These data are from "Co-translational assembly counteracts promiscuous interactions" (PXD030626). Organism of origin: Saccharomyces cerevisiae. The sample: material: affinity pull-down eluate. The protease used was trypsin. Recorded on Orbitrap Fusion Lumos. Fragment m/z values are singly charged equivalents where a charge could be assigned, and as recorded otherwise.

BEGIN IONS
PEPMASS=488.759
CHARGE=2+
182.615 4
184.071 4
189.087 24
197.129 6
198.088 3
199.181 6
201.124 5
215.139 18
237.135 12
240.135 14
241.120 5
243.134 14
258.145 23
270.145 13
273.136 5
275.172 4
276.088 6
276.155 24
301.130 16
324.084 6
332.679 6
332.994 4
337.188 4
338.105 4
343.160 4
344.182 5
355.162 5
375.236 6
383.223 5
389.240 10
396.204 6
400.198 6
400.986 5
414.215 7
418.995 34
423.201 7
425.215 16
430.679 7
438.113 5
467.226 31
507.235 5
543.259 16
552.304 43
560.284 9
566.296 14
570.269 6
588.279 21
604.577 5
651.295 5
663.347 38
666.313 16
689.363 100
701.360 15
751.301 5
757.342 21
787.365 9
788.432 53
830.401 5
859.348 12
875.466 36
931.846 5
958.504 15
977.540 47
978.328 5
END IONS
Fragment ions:
276.155,y2 +EK
389.240,y3 +L
552.304,y4 +Y
689.363,y5 +H
788.432,y6 +V
875.466,y7 +S
189.087,b2 +TS
425.215,b4 +VH
588.279,b5 +Y
701.360,b6 +L
830.401,b7 +E
258.145,y2-H2O
270.145,b3-H2O
570.269,b5-H2O
560.284,a5
215.139,internal-LE-CO
237.135,internal-VH
243.134,internal-LE
273.136,internal-HY-CO
301.130,internal-HY
400.198,internal-VHY
414.215,internal-HYL
543.259,internal-HYLE
Peptide call: TSVHYLEK
Probability: 99%
Modified residues: none
Formula: C44H69N11O14
Monoisotopic mass: 975.5025 Da
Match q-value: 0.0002
Protein's organism: Saccharomyces cerevisiae
Precursor neutral mass: 975.503 Da
Stretches of unproven order: none